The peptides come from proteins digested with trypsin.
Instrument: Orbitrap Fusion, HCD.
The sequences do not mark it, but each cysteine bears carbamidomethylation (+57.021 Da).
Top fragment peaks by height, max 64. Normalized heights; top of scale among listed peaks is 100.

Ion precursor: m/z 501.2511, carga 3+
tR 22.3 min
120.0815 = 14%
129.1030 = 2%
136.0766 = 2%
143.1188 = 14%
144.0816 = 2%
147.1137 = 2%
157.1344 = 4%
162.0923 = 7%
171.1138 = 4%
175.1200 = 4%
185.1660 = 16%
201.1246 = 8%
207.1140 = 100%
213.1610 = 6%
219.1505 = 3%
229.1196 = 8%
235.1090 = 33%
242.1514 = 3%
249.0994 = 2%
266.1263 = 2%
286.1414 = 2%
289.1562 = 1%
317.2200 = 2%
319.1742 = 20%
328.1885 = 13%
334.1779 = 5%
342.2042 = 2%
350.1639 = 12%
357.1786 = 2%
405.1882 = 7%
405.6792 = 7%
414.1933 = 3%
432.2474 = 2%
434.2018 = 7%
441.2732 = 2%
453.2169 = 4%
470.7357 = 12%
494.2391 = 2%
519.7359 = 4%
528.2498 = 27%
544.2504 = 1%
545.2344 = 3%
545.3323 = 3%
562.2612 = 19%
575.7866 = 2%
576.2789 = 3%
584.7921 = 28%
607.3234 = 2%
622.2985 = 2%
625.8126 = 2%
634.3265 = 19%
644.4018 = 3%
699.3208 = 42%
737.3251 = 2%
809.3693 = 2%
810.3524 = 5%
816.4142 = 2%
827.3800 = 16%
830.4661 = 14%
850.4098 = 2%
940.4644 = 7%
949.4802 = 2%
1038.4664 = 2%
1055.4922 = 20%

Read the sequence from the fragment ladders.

Precursor: m/z 501.2511; charge: 3+; neutral mass: 1500.731 Da.

The y ions, taken from the C-terminus, build up from water plus a proton (19.018):
y1 175.1200: +156.1022 = R
y3 319.1742: +144.0542 = perhaps G + S (order unknown)
y4 434.2018: +115.0276 = D
y5 562.2612: +128.0594 = Q
y6 699.3208: +137.0596 = H
y7 827.3800: +128.0592 = Q
y8 940.4644: +113.0844 = L/I
y9 1055.4922: +115.0278 = D
Between the last y ion and the whole peptide (MH+): 446.25 = an unresolved gap

The b-ion series, read from the N-terminus, with a start of 1.007 (one proton):
b2 235.1090: +234.1017 = perhaps A + Y, or F + S, or H + P (order unknown)
b3 334.1779: +99.0689 = V

Between the cleavages of b 334.1779 and y 1055.4922, by the precursor mass: 113.08 = L/I

That gives <234.1017>VLDLQHQD<144.0542>R; these steps do not settle the rest. L = Leu or Ile.

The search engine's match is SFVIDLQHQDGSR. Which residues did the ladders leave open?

Gap 234.1017 -> SF (234.100)
Gap 144.0542 -> GS (144.053)
The whole peptide comes to 1500.732 Da, against 1500.731 measured.

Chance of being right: 99%
Assignments: 207.1140 -> a2, 699.3208 -> y6, 235.1090 -> b2, 584.7921 -> y10++, 528.2498 -> y9++, 1055.4922 -> y9, 319.1742 -> y3, 562.2612 -> y5, 634.3265 -> y11++, 185.1660 -> internal VI-CO, 827.3800 -> y7, 120.0815 -> immonium F, 328.1885 -> internal VID, 470.7357 -> y8++, 350.1639 -> y6++, 229.1196 -> internal ID, 201.1246 -> internal ID-CO, 434.2018 -> y4, 940.4644 -> y8, 405.1882 -> y7-H2O++, 405.6792 -> y7-NH3++, 213.1610 -> internal VI, 334.1779 -> b3, 810.3524 -> y7-NH3, 519.7359 -> y9-NH3++, 175.1200 -> y1, 545.2344 -> y5-NH3, 242.1514 -> internal LQ, 414.1933 -> y7++, 576.2789 -> y10-NH3++, 1038.4664 -> y9-NH3, 342.2042 -> internal IDL, 357.1786 -> internal DLQ, 809.3693 -> y7-H2O, 441.2732 -> internal VIDL, 266.1263 -> internal QH, 494.2391 -> internal DLQH, 625.8126 -> y11-NH3++, 575.7866 -> y10-H2O++, 544.2504 -> y5-H2O